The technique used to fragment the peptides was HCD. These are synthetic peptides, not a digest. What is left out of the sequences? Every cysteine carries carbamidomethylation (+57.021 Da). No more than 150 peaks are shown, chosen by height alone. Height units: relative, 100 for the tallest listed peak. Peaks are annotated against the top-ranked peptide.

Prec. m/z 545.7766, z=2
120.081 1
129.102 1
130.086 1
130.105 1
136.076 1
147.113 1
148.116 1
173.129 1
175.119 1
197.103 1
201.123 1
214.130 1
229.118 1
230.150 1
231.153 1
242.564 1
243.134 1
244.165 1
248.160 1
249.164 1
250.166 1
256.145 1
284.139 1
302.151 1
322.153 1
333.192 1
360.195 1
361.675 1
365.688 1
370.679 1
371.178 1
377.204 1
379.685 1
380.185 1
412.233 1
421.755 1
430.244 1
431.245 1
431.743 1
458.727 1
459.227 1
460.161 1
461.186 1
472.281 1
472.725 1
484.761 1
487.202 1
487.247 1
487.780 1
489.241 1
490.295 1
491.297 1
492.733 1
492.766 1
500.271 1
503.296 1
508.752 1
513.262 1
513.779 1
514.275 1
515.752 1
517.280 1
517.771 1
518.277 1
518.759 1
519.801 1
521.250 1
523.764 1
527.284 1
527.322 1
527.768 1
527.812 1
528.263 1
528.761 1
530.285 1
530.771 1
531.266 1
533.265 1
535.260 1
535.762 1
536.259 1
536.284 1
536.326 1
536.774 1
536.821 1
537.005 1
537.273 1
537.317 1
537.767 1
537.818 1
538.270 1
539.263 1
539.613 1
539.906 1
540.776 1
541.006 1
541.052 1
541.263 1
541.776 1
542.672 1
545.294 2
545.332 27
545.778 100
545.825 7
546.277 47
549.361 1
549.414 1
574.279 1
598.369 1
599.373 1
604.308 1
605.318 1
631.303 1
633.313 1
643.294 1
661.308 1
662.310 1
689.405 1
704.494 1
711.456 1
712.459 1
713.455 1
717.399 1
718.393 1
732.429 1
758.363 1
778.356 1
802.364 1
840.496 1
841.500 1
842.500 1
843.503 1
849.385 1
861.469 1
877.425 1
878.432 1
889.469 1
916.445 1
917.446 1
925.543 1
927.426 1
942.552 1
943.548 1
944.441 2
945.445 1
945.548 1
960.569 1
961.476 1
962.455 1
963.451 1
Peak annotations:
| m/z | ion |
|---|---|
| 147.11 | y1 +K |
| 333.19 | y2 +W |
| 430.24 | y3 +P |
| 517.28 | y4 +S |
| 604.31 | y5 +S |
| 717.40 | y6 +L |
| 877.43 | y7 +C |
| 214.13 | b2 +GR |
| 487.25 | b4 +CL |
| 574.28 | b5 +S |
| 661.31 | b6 +S |
| 758.36 | b7 +P |
| 379.69 | b7++ |
| 944.44 | b8 +W |
| 472.73 | b8++ |
| 129.10 | y1-H2O |
| 130.09 | y1-NH3 |
| 412.23 | y3-H2O |
| 508.75 | y8-NH3++ |
| 197.10 | b2-NH3 |
| 643.29 | b6-H2O |
| 322.15 | b6-H2O++ |
| 370.68 | b7-H2O++ |
| 927.43 | b8-NH3 |
| 633.31 | a6 |
| 916.45 | a8 |
| 536.77 | precursor-H2O++ |
| 545.78 | precursor++ |
| 173.13 | int. LS-CO |
| 201.12 | int. LS |
| 256.15 | int. PW-CO |
| 284.14 | int. PW |
| 130.11 | y1-H2O iso1 |
| 148.12 | y1 iso1 |
| 371.18 | b7-H2O++ iso1 |
| 380.19 | b7++ iso1 |
| 431.25 | y3 iso1 |
| 537.27 | precursor-H2O++ iso1 |
| 546.28 | precursor++ iso1 |
| 662.31 | b6 iso1 |
| 878.43 | y7 iso1 |
| 917.45 | a8 iso1 |
| 945.45 | b8 iso1 |
Best hit: GRCLSSPWK
Estimated probability: 99%
Mods: only the fixed ones
Monoisotopic mass: 1089.5389 Da
Precursor mass error: -0.3 ppm
Share of listed intensity explained: 77%
Observed mass: 1089.539 Da
Probably mixed in: QRITVLETK (2+, m/z 544.33): y2 248.16, y3 377.20, b5 598.37, b6 711.46, b7 840.50